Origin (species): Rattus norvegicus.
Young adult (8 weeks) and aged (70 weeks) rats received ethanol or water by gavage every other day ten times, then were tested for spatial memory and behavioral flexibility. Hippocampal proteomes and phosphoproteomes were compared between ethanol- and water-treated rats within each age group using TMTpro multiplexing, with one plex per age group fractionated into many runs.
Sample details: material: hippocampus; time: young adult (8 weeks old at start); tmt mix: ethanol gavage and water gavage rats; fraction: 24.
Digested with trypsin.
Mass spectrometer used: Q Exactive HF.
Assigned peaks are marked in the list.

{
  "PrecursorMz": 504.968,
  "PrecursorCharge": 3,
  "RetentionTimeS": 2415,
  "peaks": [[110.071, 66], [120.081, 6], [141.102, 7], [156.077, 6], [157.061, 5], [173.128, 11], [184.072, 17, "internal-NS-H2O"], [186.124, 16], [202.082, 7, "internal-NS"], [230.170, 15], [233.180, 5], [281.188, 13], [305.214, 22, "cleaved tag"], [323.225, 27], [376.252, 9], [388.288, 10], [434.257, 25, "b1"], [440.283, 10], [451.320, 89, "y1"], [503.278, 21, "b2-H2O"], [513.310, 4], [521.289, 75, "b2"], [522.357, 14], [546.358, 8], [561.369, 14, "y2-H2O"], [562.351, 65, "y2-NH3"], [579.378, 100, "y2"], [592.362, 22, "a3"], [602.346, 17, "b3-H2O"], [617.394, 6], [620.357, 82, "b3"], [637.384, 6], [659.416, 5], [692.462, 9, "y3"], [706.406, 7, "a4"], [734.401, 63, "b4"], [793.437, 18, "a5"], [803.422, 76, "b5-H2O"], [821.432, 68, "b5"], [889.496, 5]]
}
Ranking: {"[TMTpro]-ESVNSIQK[TMTpro]": "almost certain, 99%"}
Modified residues: a TMTpro tag on the N-terminus and a TMTpro tag on K8; Theoretical neutral mass: 1511.8805 Da; Cleavages seen: 7 of 7; Source protein: Carnitine O-acetyltransferase (Crat, Q704S8); Position in protein: 274-281